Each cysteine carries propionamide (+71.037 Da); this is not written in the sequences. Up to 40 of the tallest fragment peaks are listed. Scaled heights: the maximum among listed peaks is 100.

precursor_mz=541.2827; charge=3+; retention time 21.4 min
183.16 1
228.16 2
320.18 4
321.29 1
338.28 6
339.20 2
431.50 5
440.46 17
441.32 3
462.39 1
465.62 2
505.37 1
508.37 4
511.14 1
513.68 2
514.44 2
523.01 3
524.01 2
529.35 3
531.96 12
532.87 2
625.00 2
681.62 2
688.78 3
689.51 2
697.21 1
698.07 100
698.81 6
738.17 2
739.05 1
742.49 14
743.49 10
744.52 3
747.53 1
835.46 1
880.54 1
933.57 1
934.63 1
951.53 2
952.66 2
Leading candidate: VKPNIEEHDYHIK, 0.85; something else, 0.15
Formula: C73H112N20O22
Calculated monoisotopic mass: 1620.8260 Da
Precursor mass error: +0.2 ppm
Share of listed intensity explained: 54%
Backbone bonds with an ion: 4 of 12
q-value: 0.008
Order not fixed by the main ion series: P3-H8, Y10-K13
Fragment ions: 698.07: y11^2, 531.96: b9^2, 338.28: y5^2, 508.37: y12^3, 688.78: y11-H2O^2

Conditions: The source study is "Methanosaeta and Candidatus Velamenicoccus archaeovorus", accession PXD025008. Enzymatic digestion was performed using trypsin. Acquisition details: instrument LTQ Orbitrap Velos, fragmentation CID. MS2 resolution: low (0.5 m/z tolerance).